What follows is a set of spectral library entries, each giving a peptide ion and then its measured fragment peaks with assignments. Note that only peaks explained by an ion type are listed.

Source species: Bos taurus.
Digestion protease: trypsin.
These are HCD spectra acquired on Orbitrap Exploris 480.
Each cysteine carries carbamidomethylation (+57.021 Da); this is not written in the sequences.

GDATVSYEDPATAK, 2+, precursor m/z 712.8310
129.10; 235 "y1-H2O"
136.08; 129 "imm. Y"
147.11; 119 "y1"
173.06; 102 "b2"
201.12; 60 "y2-NH3"
218.15; 84 "y2"
244.09; 213 "b3"
270.14; 78 "internal-PAT"
319.20; 130 "y3"
327.13; 529 "b4-H2O"
341.18; 69 "internal-PATA"
345.14; 210 "b4"
426.20; 139 "b5-H2O"
469.28; 59 "y5-H2O"
487.29; 838 "y5"
602.31; 148 "y6"
731.36; 191 "y7"
894.42; 261 "y8"
963.44; 59 "y9-H2O"
981.45; 1000 "y9"
1080.52; 277 "y10"
Probability correct: 99%

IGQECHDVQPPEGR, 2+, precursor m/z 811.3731
110.07; 57 "imm. H"
171.11; 39 "b2"
175.12; 59 "y1"
186.09; 35 "internal-GQ"
199.11; 42 "internal-PE-CO"
227.10; 55 "internal-PE"
232.14; 178 "y2"
258.11; 36 "internal-QE"
298.10; 29 "internal-CH"
299.17; 72 "b3"
428.21; 44 "b4"
458.24; 100 "y4"
480.22; 25 "internal-HDVQ"
517.75; 44 "y9++"
538.26; 69 "y5-NH3"
555.29; 1000 "y5"
597.77; 53 "y10++"
662.29; 40 "y11++"
666.32; 48 "y6-NH3"
683.35; 190 "y6"
697.31; 50 "a6"
717.31; 37 "y12-H2O++"
717.81; 82 "y12-NH3++"
725.30; 69 "b6"
746.32; 29 "y13-NH3++"
754.83; 161 "y13++"
782.42; 207 "y7"
802.37; 42 "prec-H2O++"
802.86; 101 "prec-NH3++"
840.33; 183 "b7"
897.44; 255 "y8"
911.40; 56 "a8"
939.40; 158 "b8"
1034.50; 219 "y9"
1039.46; 31 "a9"
1049.44; 27 "b9-H2O"
1050.43; 39 "b9-NH3"
1067.46; 340 "b9"
1194.53; 142 "y10"
1323.58; 71 "y11"
Probability correct: 99%

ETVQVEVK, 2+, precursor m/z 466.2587
129.10; 1000 "y1-H2O"
130.09; 447 "y1-NH3"
147.11; 796 "y1"
203.10; 145 "a2"
213.09; 233 "b2-H2O"
246.18; 411 "y2"
329.18; 157 "internal-TVQ"
357.18; 97 "internal-QVE"
357.21; 219 "y3-H2O"
375.22; 152 "y3"
456.24; 96 "internal-VQVE"
474.29; 417 "y4"
584.34; 151 "y5-H2O"
585.32; 368 "y5-NH3"
602.35; 351 "y5"
701.42; 217 "y6"
Probability correct: 99%

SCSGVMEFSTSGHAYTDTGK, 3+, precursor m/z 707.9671
110.07; 318 "imm. H"
120.08; 356 "imm. F"
129.10; 561 "y1-H2O"
130.09; 198 "y1-NH3"
133.04; 131 "imm. C(cam)"
136.08; 154 "imm. Y"
147.11; 335 "y1"
186.12; 104 "y2-H2O"
187.11; 110 "y2-NH3"
204.13; 372 "y2"
220.07; 497 "a2"
226.12; 151 "internal-SGV-H2O"
233.10; 189 "internal-ME-CO"
244.13; 552 "internal-SGV"
248.07; 1000 "b2"
261.09; 542 "internal-ME"
305.09; 105 "internal-CSG"
305.18; 671 "y3"
374.11; 189 "b4-H2O"
392.12; 121 "b4"
408.16; 124 "internal-MEF"
420.21; 181 "y4"
521.26; 329 "y5"
569.26; 120 "y11++"
612.78; 243 "y12++"
677.31; 115 "y13-H2O++"
684.32; 381 "y6"
686.31; 457 "y13++"
741.83; 196 "y14-H2O++"
750.83; 247 "y14++"
755.36; 398 "y7"
816.35; 529 "y15++"
892.42; 208 "y8"
894.40; 163 "y17++"
937.91; 142 "y18++"
938.42; 187 "y18++ M+1"
949.44; 376 "y9"
1036.47; 448 "y10"
1137.52; 427 "y11"
1224.55; 639 "y12"
1371.62; 403 "y13"
1500.66; 222 "y14"
Probability correct: 99%

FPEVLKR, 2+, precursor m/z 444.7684
120.08; 622 "imm. F"
158.09; 14 "y1-NH3"
175.12; 233 "y1"
185.16; 26 "internal-VL-CO"
199.11; 157 "internal-PE-CO"
213.16; 45 "internal-VL"
217.13; 119 "a2"
227.10; 209 "internal-PE"
242.19; 12 "internal-LK"
245.13; 63 "b2"
286.19; 22 "y2-NH3"
303.21; 58 "y2"
313.70; 51 "y5-H2O++"
322.71; 28 "y5++"
326.17; 70 "internal-PEV"
362.23; 18 "y6-H2O++"
362.73; 13 "y6-NH3++"
371.23; 1000 "y6++"
374.17; 39 "b3"
399.27; 11 "y3-NH3"
416.30; 150 "y3"
435.76; 12 "prec-H2O++"
439.26; 15 "internal-PEVL"
473.24; 13 "b4"
498.34; 11 "y4-NH3"
515.37; 440 "y4"
626.40; 49 "y5-H2O"
627.38; 28 "y5-NH3"
644.41; 674 "y5"
724.43; 19 "y6-NH3"
741.46; 376 "y6"
Probability correct: 99%